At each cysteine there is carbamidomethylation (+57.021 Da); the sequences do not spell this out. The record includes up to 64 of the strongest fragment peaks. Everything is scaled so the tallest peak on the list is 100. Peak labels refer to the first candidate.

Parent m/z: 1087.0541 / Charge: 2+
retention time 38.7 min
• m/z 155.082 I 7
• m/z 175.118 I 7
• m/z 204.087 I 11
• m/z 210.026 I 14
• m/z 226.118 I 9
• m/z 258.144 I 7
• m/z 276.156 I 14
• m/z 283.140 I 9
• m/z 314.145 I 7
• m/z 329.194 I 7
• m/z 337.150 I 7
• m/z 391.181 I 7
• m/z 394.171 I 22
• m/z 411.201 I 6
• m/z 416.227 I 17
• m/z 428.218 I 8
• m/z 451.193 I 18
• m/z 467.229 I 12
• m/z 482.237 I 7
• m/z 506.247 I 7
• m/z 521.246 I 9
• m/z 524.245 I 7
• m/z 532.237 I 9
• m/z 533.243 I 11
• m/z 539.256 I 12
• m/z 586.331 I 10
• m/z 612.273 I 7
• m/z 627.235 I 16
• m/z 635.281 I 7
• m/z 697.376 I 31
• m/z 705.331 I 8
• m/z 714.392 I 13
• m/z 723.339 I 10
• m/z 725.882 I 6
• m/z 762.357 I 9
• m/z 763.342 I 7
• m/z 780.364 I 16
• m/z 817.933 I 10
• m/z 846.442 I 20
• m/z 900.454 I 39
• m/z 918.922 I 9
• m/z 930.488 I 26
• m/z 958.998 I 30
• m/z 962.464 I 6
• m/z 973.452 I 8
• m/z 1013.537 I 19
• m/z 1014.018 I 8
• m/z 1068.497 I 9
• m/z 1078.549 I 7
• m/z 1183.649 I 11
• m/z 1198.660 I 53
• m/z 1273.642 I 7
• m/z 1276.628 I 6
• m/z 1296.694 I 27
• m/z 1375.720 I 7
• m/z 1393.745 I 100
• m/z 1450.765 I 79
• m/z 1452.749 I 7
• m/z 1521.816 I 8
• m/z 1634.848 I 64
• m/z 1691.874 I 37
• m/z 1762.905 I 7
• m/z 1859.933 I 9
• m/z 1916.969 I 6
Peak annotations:
m/z 1393.745: y14+
m/z 1450.765: y15+
m/z 1634.848: y17+
m/z 900.454: y9+
m/z 1691.874: y18+
m/z 697.376: y14++
m/z 958.998: y21++
m/z 1296.694: y13+
m/z 930.488: y20++
m/z 394.171: b5-NH3+
m/z 846.442: y18++
m/z 1013.537: y10+
m/z 416.227: y4+
m/z 780.364: b10+
m/z 714.392: y7+
m/z 539.256: b7+
m/z 1183.649: y12+
m/z 817.933: y17++
m/z 723.339: b9+
m/z 586.331: y6+
m/z 283.140: QGP internal
m/z 762.357: b10-H2O+
m/z 1859.933: y20+
m/z 521.246: b7-H2O+
m/z 226.118: GPA internal
m/z 1014.018: y22-H2O++
m/z 1521.816: y16+
m/z 973.452: b12-NH3+
m/z 705.331: b9-H2O+
m/z 1078.549: prec-NH3++
m/z 1375.720: y14-H2O+
m/z 635.281: b8-NH3+
m/z 482.237: b6+
m/z 175.118: y1+
m/z 1762.905: y19+
m/z 314.145: b4+
m/z 329.194: y3+
m/z 258.144: GIS internal
m/z 155.082: GP internal
m/z 1273.642: b15+
m/z 763.342: b10-NH3+
m/z 411.201: b5+
m/z 725.882: y15++
m/z 1916.969: y21+
First choice: GAQGPAGP[Oxidation]AGPP[Oxidation]GLIGEQGISGPR
Reliability: good, 90%
Formula: C92H149N29O32; Monoisotopic mass: 2172.0923 Da; Precursor error: +0.6 ppm; Share of listed intensity explained: 77%; Cleavages seen: 17 of 23; Measured neutral mass: 2172.094 Da

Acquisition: Sample source (organism): Homo sapiens. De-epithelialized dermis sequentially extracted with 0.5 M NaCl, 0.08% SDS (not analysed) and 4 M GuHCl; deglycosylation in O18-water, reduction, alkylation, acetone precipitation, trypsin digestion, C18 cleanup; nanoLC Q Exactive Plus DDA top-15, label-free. Experimental condition: material: dermis (de-epithelialized skin); extract: 0.5 M sodium chloride (loosely bound ECM fraction). Peptides were generated by digestion with trypsin.